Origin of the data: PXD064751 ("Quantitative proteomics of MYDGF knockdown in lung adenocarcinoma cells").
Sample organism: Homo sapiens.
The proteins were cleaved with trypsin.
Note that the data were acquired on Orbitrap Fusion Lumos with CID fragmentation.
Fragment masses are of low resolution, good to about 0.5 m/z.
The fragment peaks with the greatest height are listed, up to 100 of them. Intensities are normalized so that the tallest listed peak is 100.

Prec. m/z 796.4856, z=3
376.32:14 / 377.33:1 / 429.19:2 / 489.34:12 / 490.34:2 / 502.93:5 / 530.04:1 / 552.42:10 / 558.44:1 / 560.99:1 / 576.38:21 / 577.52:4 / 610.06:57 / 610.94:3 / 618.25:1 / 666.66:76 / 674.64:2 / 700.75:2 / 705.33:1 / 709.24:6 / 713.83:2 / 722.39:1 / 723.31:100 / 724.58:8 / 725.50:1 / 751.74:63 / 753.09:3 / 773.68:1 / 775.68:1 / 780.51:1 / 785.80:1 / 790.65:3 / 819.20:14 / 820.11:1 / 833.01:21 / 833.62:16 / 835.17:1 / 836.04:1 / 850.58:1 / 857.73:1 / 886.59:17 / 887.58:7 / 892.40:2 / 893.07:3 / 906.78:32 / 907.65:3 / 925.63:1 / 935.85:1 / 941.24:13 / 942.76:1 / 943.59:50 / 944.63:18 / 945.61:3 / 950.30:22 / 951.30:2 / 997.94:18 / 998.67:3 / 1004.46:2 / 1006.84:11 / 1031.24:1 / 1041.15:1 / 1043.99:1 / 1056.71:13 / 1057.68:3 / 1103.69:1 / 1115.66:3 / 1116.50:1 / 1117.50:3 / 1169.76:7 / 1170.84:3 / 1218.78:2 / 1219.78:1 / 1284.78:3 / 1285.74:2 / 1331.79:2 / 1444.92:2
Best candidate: (+229.16)-K(+229.16)AAQFVDLLGYFSLK(+229.16)
Estimated confidence: secure, 99%
Chemical formula: C106[13C]12H186N21[15N]3O27; Calculated monoisotopic mass: 2386.4233 Da; Mass error: +4.9 ppm; Matched intensity: 84%; Bond coverage: 10 of 14; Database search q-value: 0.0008; Protein match: E3 ubiquitin-protein ligase UBR4 (UBR4, Q5T4S7); Location: 3464-3478; Protein's organism: Homo sapiens; Neutral mass: 2386.435 Da
Explained peaks: y1 at 376.32; y1 iso1 at 377.33; y2 at 489.34; y2 iso1 at 490.34; b5++ at 502.93; b6++ at 552.42; y3 at 576.38; y3 iso1 at 577.52; b7++ at 610.06; b8++ at 666.66; b9++ or y4 at 723.31; b10++ at 751.74; p-H2O+++ at 790.65; b11++ at 833.01; y5 at 886.59; y5 iso1 at 887.58; b12++ at 906.78; b13-H2O++ at 941.24; y6 at 943.59; y6 iso1 at 944.63; b13++ at 950.30; b14-H2O++ or b14-NH3++ at 997.94; b14++ at 1006.84; y7 at 1056.71; y7 iso1 at 1057.68; y8 at 1169.76; y8 iso1 at 1170.84; b7 at 1218.78; b7 iso1 at 1219.78; y9 at 1284.78; y9 iso1 at 1285.74; b9 at 1444.92